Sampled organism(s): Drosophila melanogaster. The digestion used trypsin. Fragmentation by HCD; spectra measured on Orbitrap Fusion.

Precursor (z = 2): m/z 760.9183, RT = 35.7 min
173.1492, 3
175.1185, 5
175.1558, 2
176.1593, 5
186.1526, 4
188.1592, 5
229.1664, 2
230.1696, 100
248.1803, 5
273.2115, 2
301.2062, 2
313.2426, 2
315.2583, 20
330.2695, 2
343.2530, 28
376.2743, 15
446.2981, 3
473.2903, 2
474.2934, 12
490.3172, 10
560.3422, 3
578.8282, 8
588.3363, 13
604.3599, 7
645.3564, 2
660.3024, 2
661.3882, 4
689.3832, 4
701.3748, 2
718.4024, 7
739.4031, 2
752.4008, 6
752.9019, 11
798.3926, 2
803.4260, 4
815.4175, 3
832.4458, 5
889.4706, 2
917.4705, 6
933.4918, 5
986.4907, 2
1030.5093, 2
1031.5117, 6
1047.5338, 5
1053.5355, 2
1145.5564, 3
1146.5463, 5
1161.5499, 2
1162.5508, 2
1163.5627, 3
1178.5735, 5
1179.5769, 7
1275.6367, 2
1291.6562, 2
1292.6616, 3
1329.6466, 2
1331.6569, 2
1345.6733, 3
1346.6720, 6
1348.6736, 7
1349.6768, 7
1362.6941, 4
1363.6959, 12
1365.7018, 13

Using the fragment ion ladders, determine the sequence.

Precursor m/z = 760.9183, charge = 2+, neutral mass = 1519.822 Da.

y ions in order from the C-terminus, measured from water plus a proton (19.018):
y1 376.2743: +357.2565 = K(+229.16)
y2 490.3172: +114.0429 = N
y3 604.3599: +114.0427 = N
y4 718.4024: +114.0425 = N
y5 832.4458: +114.0434 = N
y6 933.4918: +101.0460 = T
y7 1047.5338: +114.0420 = N
y8 1178.5735: +131.0397 = M
Mass difference, last y ion to MH+: 342.26 = L/I with the terminal +229.16

b series read N-terminus first; origin at a proton (1.007):
b1 343.2530: +342.2457 = L/I with the terminal +229.16
b2 474.2934: +131.0404 = M
b3 588.3363: +114.0429 = N
b4 689.3832: +101.0469 = T
b5 803.4260: +114.0428 = N
b6 917.4705: +114.0445 = N
b7 1031.5117: +114.0412 = N
b8 1145.5564: +114.0447 = N
From the last b ion up to MH+ less water: 357.26 = K(+229.16)

The peptide that matches is (tmt)-LMNTNNNNK(tmt), with a calculated mass of 1519.818 Da. These steps cannot tell L from I.

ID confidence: 99%
Ion assignments: tag ion (230.1696) | a1 (315.2583) | b1 (343.2530) | y1 (376.2743) | a2 (446.2981) | y2-17 (473.2903) | b2 (474.2934) | y2 (490.3172) | a3 (560.3422) | b3 (588.3363) | y3 (604.3599) | a4 (661.3882) | b4 (689.3832) | y4-17 (701.3748) | y4 (718.4024) | precursor-17^2 (752.4008) | precursor-17^2 isotope (752.9019) | b5 (803.4260) | y5-17 (815.4175) | y5 (832.4458) | a6 (889.4706) | b6 (917.4705) | y6 (933.4918) | y7-17 (1030.5093) | b7 (1031.5117) | y7 (1047.5338) | b8 (1145.5564) | y8-17 (1161.5499) | y8-17 isotope (1162.5508) | y8-17 2nd isotope (1163.5627) | y8 (1178.5735) | y8 isotope (1179.5769)